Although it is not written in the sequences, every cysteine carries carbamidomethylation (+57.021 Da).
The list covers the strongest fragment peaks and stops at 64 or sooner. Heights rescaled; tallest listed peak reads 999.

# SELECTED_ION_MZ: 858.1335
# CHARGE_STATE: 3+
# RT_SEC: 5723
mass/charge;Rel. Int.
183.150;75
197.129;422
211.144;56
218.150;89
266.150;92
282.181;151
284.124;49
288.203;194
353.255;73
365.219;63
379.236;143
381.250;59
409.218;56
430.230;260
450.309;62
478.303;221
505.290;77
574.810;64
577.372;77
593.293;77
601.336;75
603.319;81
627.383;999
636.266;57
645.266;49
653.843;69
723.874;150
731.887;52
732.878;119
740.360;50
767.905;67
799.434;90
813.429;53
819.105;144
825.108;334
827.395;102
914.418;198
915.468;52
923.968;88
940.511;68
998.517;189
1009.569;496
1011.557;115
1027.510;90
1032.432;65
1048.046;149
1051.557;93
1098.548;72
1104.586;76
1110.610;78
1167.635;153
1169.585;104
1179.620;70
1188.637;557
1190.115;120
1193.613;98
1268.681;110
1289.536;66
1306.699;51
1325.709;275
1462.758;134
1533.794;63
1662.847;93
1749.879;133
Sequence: VPPALVGYIEAHGTGTPLGDPIELR, 0.99
PTMs: none
Chemical formula: C117H186N30O35
Matched intensity: 65%
Measured neutral mass: 2571.379 Da
Residues whose order the peaks leave open: P3-A4, G7-I9, P17-L18, G19-D20, P21-E23, L24-R25
Peaks accounted for:
* 183.150 = PL-CO internal
* 197.129 = b2
* 211.144 = PL internal
* 266.150 = PPA internal
* 282.181 = PAL internal
* 288.203 = y2
* 365.219 = b4
* 379.236 = PPAL internal
* 381.250 = PALV internal
* 450.309 = a5
* 478.303 = b5
* 505.290 = y9++
* 577.372 = b6
* 601.336 = PALVGY internal
* 627.383 = y5
* 731.887 = b15++
* 799.434 = y7
* 825.108 = y24+++
* 998.517 = y19++
* 1009.569 = y9
* 1048.046 = y20++
* 1104.586 = y21++
* 1110.610 = b11
* 1167.635 = y11
* 1179.620 = y23-H2O++
* 1188.637 = y23++
* 1268.681 = y12
* 1325.709 = y13
* 1462.758 = b15
* 1533.794 = y15
* 1662.847 = y16
Looks chimeric with: YDAHPMSMVSSTVAALSSFYPDAK, 3+, precursor 859.07. Ions: y2 218.150, y4 430.230, y5 593.293, y6 740.360, y7 827.395, y9 1027.510, b9 1032.432, y10 1098.548, y11 1169.585

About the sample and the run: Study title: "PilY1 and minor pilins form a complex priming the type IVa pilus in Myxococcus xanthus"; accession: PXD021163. The biological source of the sample is Myxococcus xanthus DK 1622. Conditions of this sample: strain: DK1622 derivative. The proteins had been digested by trypsin. Acquired on Q Exactive.